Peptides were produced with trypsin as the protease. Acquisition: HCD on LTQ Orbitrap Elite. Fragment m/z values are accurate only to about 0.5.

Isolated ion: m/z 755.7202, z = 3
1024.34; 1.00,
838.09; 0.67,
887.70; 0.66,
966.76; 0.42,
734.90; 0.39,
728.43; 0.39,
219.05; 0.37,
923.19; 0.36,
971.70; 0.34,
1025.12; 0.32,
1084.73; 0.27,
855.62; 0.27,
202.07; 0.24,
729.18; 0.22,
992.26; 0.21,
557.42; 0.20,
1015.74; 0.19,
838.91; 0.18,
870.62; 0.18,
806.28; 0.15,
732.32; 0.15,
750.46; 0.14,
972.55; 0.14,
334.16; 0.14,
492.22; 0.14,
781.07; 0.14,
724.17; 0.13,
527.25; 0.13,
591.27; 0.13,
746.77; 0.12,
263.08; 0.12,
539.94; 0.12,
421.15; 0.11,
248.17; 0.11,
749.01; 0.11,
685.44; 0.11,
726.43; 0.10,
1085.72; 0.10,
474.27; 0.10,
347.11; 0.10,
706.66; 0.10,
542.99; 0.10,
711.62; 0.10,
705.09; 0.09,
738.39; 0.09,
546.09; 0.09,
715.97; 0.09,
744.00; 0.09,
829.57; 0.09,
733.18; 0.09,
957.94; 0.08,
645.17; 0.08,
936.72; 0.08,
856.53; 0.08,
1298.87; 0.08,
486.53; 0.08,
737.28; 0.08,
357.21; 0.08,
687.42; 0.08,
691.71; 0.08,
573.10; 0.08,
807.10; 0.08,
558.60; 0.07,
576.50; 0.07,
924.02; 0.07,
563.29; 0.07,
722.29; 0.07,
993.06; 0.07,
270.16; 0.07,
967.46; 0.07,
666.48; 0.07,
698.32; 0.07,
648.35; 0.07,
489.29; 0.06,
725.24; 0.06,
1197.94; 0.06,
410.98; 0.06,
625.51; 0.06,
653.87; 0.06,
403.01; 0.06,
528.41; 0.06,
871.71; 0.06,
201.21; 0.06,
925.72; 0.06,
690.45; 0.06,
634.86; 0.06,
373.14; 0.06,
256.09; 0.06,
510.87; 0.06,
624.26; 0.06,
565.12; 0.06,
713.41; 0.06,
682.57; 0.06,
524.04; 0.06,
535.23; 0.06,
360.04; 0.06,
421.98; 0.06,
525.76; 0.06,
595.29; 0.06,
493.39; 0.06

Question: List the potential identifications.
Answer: AM(+15.99)DSAVNDM(+15.99)TLITGQKPIVTK
Match confidence: firm

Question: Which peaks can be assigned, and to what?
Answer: [(248.17, "y2"), (557.42, "y5"), (685.44, "y6"), (870.62, "y8"), (971.70, "y9"), (1084.73, "y10"), (542.99, "y10²⁺"), (1197.94, "y11"), (1298.87, "y12"), (781.07, "y14²⁺"), (838.09, "y15²⁺"), (887.70, "y16²⁺"), (923.19, "y17²⁺"), (966.76, "y18²⁺"), (1024.34, "y19²⁺"), (732.32, "y20³⁺"), (219.05, "b2"), (334.16, "b3"), (421.15, "b4"), (492.22, "b5"), (967.46, "b9"), (698.32, "b13²⁺"), (201.21, "b2-H2O"), (474.27, "b5-H2O"), (687.42, "b7-H2O"), (525.76, "b10-H2O²⁺"), (563.29, "a6"), (591.27, "b6 or b11²⁺"), (493.39, "b5+i"), (558.60, "y5+i"), (871.71, "y8+i"), (972.55, "y9+i"), (1085.72, "y10+i")]

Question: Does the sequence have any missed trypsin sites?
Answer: Missed sites: 0.